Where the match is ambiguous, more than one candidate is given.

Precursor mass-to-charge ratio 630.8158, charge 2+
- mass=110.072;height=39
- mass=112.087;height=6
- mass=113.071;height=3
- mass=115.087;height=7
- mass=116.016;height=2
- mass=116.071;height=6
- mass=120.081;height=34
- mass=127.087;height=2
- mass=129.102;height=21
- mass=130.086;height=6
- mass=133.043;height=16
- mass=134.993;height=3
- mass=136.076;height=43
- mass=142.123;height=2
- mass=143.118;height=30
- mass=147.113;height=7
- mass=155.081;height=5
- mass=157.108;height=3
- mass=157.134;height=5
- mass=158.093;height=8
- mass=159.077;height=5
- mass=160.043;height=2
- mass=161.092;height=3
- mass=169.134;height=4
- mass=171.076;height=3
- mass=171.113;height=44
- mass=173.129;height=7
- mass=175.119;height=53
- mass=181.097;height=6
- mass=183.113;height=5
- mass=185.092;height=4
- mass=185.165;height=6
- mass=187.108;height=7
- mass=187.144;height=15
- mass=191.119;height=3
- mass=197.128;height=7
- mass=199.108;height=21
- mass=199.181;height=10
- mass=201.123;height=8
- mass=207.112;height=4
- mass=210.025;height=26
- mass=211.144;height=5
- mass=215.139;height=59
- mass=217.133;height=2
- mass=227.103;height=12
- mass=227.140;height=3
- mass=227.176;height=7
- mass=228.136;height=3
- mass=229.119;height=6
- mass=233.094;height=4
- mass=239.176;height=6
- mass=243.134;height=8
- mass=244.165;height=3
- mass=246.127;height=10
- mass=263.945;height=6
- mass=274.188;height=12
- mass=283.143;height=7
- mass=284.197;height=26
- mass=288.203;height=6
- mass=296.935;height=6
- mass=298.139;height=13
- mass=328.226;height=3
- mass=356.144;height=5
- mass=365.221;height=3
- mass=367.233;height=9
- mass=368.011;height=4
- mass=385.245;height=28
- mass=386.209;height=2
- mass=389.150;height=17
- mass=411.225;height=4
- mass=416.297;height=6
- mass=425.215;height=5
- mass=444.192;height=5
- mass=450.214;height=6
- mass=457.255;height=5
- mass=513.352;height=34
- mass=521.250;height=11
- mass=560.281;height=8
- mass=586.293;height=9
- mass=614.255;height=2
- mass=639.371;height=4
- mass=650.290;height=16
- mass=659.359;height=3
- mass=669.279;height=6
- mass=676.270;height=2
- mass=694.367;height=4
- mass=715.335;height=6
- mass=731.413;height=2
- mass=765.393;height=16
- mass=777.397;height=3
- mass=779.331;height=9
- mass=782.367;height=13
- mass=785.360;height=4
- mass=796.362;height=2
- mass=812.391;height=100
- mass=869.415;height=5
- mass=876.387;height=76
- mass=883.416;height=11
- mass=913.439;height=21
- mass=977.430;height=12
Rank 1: GLITPEEAAGM[+15.9949]R [confident]
PTMs: oxidation on M11
Elemental formula: C52H89N15O19S
Calculated monoisotopic mass: 1259.6180 Da
Error: -0.7 ppm
Backbone bonds with an ion: 8 of 11
Stretches of unproven order: G1-L2, A9-M11
Fragment assignments:
112.087,immonium R-17
143.118,a2
157.108,y1-18
158.093,y1-17
171.113,b2
175.119,y1
284.197,b3
356.144,internal PEE
367.233,b4-18
385.245,b4
450.214,y4
457.255,y5-64
521.250,y5
586.293,y6-64
650.290,y6
715.335,y7-64
779.331,y7
812.391,y8-64
876.387,y8
913.439,y9-64
977.430,y9

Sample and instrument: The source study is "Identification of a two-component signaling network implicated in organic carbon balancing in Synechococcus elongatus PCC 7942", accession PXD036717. Sample: Synechococcus elongatus PCC 7942 = FACHB-805. Sample conditions: strain: PCC 7942; material: cells; genotype: sucrose export strain (CscB-SPS); extract: streptavidin-enriched biotinylated proteins; comparison: RpaA-APEX2 bait versus parent strain without fusion. Enzyme used for proteolysis: trypsin. Instrument of acquisition: Q Exactive. Peaks come from MaxQuant's processed lists, in which most multiply charged fragments are given as 1+.